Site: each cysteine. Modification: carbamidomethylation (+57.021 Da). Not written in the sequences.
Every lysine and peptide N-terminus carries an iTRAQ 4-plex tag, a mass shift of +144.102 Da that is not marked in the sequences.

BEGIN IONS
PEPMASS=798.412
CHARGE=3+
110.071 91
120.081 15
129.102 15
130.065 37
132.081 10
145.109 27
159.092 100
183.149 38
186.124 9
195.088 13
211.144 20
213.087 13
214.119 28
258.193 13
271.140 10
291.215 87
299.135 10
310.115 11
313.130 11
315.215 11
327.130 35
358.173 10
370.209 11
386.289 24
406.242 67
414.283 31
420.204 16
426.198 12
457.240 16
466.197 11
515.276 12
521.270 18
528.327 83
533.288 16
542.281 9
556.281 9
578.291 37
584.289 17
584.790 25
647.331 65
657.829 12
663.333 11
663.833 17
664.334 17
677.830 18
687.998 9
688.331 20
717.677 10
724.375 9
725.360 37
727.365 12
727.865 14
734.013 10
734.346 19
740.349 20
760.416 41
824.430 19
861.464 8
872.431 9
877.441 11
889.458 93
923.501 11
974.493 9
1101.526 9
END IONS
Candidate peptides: {"GMSLNLEPDNVGVVVFGN[+0.9840]DK": 0.99}
Mods: deamidation on N18
Theoretical neutral mass: 2392.2188 Da
Bonds covered: 12 of 19
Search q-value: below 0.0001
Protein: ATP synthase F(1) complex subunit alpha, mitochondrial (Atp5f1a, Q03265)
Location: 104-123
Ion assignments:
F immonium 120.081
whole tag 145.109
internal-NVG 271.140
y1 291.215
internal-PDN 327.130
internal-NVGV 370.209
y2 406.242
b3 420.204
internal-PDNV 426.198
b4-H2O 515.276
y3 521.270
b4 533.288
y4 578.291
b5 647.331
y5 725.360
b6 760.416
y6 824.430
a7 861.464
b7-NH3 872.431
b7 889.458
y7 923.501

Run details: Sample species: Mus musculus. Cmtm4 knockout mice made by CRISPR-Cas9 show male infertility. Sperm proteins from pooled knockout and wild-type mice were compared by iTRAQ-labelled quantitative proteomics. Sample conditions: material: sperm; itraq mix: Cmtm4 knockout and wild type. The enzyme used for digestion was trypsin. Mass spectrometer: Q Exactive.